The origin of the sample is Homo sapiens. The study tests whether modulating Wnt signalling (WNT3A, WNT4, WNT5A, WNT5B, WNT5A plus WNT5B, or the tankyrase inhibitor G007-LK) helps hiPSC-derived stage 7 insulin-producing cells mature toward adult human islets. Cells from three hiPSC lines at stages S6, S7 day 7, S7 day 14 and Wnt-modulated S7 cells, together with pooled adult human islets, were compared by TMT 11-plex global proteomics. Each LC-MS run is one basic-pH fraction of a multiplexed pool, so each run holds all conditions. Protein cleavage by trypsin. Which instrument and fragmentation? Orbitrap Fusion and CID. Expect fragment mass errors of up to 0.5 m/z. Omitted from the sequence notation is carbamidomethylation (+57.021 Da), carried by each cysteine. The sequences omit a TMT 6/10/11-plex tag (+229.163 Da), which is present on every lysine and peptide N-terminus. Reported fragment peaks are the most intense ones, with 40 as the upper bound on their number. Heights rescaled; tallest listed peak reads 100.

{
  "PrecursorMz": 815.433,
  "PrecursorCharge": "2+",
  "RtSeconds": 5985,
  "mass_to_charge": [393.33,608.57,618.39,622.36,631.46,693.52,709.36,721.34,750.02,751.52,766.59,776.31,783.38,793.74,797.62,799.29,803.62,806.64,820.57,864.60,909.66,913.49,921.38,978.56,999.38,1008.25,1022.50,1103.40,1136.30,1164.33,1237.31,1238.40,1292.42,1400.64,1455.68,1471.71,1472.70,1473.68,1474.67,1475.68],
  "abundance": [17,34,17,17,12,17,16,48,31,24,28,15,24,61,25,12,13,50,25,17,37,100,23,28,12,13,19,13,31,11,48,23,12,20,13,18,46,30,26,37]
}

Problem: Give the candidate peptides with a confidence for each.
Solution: YTNLVTGWQYR
Reliability: very strong, 99%

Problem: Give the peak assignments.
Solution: 393.33 is b(1); 608.57 is b(3); 693.52 is a(4); 709.36 is y(5); 721.34 is b(4); 806.64 is precursor-H2O++; 820.57 is b(5); 909.66 is y(7); 921.38 is b(6); 978.56 is b(7); 1022.50 is y(8); 1136.30 is y(9); 1237.31 is y(10); 1238.40 is y(10) isotope; 1455.68 is b(10)

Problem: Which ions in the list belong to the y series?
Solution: y5, y7, y8, y9 and y10.

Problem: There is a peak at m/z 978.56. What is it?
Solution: m/z 978.56 is labelled b(7), which refers to the first 7 residues (YTNLVTG), charge 1+.